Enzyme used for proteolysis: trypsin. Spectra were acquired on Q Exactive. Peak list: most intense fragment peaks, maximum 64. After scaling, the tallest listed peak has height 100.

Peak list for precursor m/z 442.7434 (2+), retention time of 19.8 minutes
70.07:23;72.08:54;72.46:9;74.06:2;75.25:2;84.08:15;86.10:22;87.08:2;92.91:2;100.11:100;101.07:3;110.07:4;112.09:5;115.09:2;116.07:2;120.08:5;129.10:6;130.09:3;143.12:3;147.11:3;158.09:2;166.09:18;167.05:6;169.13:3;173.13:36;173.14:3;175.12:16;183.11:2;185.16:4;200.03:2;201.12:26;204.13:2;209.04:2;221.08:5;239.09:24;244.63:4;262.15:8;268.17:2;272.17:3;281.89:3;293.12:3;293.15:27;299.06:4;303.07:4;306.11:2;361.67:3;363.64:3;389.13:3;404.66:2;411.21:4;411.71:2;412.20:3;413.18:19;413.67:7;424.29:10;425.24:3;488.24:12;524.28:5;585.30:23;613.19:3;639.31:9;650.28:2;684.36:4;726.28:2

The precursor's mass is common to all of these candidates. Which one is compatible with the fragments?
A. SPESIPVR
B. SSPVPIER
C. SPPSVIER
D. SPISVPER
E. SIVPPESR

Best fit: E

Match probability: 99%
Annotated peaks:
175.12 y1
262.15 y2
488.24 y4
244.63 y4²⁺
585.30 y5
293.15 y5²⁺
684.36 y6
201.12 b2
158.09 y1-NH3
183.11 b2-H2O
173.13 a2
70.07 immonium P
72.08 immonium V
86.10 immonium L/I
112.09 immonium R-NH3